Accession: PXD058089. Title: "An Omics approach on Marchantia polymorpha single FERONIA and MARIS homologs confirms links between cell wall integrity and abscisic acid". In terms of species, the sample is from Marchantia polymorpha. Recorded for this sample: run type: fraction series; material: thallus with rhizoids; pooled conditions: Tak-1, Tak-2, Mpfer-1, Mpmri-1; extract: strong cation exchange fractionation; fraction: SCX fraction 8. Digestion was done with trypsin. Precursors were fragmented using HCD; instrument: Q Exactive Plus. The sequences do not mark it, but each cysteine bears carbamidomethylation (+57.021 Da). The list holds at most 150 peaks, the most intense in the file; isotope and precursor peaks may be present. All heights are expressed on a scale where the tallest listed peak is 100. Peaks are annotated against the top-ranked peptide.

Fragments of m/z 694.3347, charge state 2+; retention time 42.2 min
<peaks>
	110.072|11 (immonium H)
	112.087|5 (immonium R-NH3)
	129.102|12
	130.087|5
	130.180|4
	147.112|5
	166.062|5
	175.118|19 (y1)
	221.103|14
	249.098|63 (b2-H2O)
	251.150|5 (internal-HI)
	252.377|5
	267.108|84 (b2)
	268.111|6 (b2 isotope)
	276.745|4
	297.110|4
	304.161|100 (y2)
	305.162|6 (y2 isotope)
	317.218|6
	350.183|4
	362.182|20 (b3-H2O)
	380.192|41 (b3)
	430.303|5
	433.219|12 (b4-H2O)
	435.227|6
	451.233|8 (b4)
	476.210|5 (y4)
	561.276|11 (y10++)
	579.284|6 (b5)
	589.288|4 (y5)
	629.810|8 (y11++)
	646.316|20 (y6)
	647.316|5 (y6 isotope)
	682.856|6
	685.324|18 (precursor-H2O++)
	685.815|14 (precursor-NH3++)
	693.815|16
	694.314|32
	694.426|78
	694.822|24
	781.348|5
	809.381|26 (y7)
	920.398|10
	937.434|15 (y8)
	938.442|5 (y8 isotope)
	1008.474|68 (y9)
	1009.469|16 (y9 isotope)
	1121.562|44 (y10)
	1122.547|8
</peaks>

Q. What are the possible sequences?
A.
1. EHIAQYGLGN[Deamidated]ER, secure, 99%